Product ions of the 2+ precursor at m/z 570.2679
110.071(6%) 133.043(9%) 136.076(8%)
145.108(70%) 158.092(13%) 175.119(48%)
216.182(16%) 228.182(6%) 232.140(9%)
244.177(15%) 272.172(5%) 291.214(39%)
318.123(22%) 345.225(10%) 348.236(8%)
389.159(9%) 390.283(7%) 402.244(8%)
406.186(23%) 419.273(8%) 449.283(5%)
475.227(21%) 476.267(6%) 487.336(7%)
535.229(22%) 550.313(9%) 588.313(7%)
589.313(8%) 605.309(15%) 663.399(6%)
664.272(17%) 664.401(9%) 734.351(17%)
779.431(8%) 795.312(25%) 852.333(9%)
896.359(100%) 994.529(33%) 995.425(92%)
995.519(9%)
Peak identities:
y1 +R	175.12
y3 +AC[Carbamidomethyl]	406.19
y4 +E	535.23
y5 +E	664.27
y6 +M	795.31
y7 +T	896.36
b1 +[iTRAQ4plex]-V	244.18
b2 +T	345.23
b3 +M	476.27
b4 +E	605.31
b5 +E	734.35
y1-NH3	158.09
y2-NH3	318.12
y3-NH3	389.16
a1	216.18
Imm-C(cam)	133.04
cleaved tag	145.11
Sequence: [iTRAQ4plex]-VTMEEAC[Carbamidomethyl]R
Confidence: very strong, 99%
Modifications: an iTRAQ 4-plex tag on the N-terminus and carbamidomethylation on C7; Elemental formula: C42[13C]3H78N13[15N]O16S2; Matched intensity: 57%; Backbone bonds with an ion: 6 of 7; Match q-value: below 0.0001; Protein: Choline-phosphate cytidylyltransferase A (Pcyt1a, P49586); Residues: 62-69; Measured neutral mass: 1138.521 Da

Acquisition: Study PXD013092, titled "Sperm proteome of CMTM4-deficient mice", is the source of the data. Organism: Mus musculus. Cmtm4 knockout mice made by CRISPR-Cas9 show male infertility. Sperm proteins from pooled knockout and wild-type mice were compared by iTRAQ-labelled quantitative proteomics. The sample: material: sperm; itraq mix: Cmtm4 knockout and wild type. The protease used was trypsin. Mass spectrometer used: Q Exactive.